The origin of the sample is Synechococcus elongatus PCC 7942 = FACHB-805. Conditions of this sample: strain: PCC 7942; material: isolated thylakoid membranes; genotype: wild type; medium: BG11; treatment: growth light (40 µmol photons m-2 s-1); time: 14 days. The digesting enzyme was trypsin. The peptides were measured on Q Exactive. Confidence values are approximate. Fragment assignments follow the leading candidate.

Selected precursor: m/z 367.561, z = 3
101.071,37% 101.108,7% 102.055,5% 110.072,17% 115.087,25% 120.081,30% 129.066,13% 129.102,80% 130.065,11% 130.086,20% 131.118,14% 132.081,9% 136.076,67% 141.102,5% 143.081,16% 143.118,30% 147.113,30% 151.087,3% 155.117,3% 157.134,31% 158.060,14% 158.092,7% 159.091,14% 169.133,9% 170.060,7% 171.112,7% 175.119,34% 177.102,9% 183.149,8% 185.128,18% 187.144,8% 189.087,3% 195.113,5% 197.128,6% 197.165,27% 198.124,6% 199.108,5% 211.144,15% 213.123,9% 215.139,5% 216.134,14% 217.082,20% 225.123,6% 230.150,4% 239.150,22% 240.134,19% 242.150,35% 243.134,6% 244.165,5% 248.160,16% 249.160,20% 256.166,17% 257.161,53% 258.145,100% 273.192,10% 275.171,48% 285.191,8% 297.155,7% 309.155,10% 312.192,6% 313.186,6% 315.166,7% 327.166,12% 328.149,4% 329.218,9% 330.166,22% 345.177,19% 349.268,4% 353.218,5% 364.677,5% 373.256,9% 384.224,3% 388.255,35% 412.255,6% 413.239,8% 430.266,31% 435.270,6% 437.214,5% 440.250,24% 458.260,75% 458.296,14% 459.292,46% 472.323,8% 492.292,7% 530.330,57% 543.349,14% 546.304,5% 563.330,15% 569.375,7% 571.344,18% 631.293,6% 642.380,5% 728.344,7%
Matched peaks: 147.113 y1; 275.171 y2; 388.255 y3; 459.292 y4; 230.150 y4++; 530.330 y5; 216.134 b2; 345.177 b3; 458.260 b4; 571.344 b5; 642.380 b6; 129.102 y1-H2O; 130.086 y1-NH3; 257.161 y2-H2O; 258.145 y2-NH3; 198.124 b2-H2O; 199.108 b2-NH3; 327.166 b3-H2O; 328.149 b3-NH3; 440.250 b4-H2O; 101.108 a1; 430.266 a4; 543.349 a5; 256.166 IAA internal; 313.186 AIQ internal; 330.166 SEL internal; 384.224 AAIQ internal; 101.071 Q immonium; 102.055 E immonium
Matches: {"KSELIAAIQK": 0.99}
Modifications: none; Formula: C49H89N13O15; Cleavages seen: 8 of 9; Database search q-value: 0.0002; Precursor neutral mass: 1099.661 Da; Order not fixed by the main ion series: K1-S2